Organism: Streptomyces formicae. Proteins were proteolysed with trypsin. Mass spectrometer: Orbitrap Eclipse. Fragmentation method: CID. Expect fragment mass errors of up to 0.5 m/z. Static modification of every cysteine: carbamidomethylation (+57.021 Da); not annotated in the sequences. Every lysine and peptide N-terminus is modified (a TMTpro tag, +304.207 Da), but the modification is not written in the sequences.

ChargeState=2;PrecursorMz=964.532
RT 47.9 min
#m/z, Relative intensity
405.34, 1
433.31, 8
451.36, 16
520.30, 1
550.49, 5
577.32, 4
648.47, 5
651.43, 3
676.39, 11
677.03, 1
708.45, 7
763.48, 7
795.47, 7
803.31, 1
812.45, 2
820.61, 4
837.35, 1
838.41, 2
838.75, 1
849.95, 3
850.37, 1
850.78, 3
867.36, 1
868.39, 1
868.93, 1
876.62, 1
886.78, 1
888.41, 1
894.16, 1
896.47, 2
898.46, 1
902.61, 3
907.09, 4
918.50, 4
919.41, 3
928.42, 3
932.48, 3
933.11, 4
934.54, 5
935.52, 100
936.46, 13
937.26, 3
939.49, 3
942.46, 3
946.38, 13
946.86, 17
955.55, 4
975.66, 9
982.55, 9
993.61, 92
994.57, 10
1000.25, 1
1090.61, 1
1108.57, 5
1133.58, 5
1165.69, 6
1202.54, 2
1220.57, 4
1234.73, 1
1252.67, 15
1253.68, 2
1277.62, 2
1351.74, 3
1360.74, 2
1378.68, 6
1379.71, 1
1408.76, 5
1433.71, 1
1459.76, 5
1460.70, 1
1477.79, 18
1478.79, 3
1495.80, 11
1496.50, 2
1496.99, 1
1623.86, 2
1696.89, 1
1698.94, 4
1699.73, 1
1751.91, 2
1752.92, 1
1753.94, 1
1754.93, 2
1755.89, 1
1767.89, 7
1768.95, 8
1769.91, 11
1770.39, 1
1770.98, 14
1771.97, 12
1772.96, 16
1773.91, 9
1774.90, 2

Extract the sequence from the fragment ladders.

In neutral form, the 2+ precursor at m/z 964.532 has a mass of 1927.049 Da.

Reading the y ions from the C-terminus, with water plus a proton (19.018) as the start:
y1 451.36: +432.34 = K(+304.21)
y2 550.49: +99.13 = V
y3 651.43: +100.94 = T
y4 708.45: +57.02 = G
y5 795.47: +87.02 = S
y6 896.47: +101.00 = T
y7 993.61: +97.14 = P
y8 1108.57: +114.96 = D
y9 1165.69: +57.12 = G
y10 1252.67: +86.98 = S
y11 1351.74: +99.07 = V
y12 1408.76: +57.02 = G
y13 1495.80: +87.04 = S
Spacing between the final y ion and MH+: 432.26 = Q with the terminal +304.21

b series, reading in from the N-terminus, initial value a proton (1.007):
b1 433.31: +432.30 = Q with the terminal +304.21
b3 577.32: +144.01 = a gap (could be G + S, in either order)
b4 676.39: +99.07 = V
b5 763.48: +87.09 = S
b6 820.61: +57.13 = G
b7 935.52: +114.91 = D
b9 1133.58: +198.06 = a gap (could be P + T, or V + V, in either order)
b10 1220.57: +86.99 = S
b11 1277.62: +57.05 = G
b12 1378.68: +101.06 = T
b13 1477.79: +99.11 = V
Step from the last b ion to MH+ less water: 432.26 = K(+304.21)

The match is the peptide QSGVSGDPTSGTVK. Its calculated mass is 1927.051 Da.

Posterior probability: 99%
Peak labels:
b7 935.52
y7 993.61
b13 1477.79
y1 451.36
y10 1252.67
b7 M+1 936.46
b4 676.39
y13 1495.80
y7 M+1 994.57
y7-H2O 975.66
b1 433.31
y4 708.45
y5 795.47
b5 763.48
y9 1165.69
b12 1378.68
b13-H2O 1459.76
y12 1408.76
a4 648.47
y2 550.49
y8 1108.57
b9 1133.58
parent-H2O^2 955.55
b3 577.32
b10 1220.57
b6 820.61
b7-NH3 918.50
y3 651.43
y11 1351.74
y10 M+1 1253.68
y6 896.47
b10-H2O 1202.54
b11 1277.62
b12 M+1 1379.71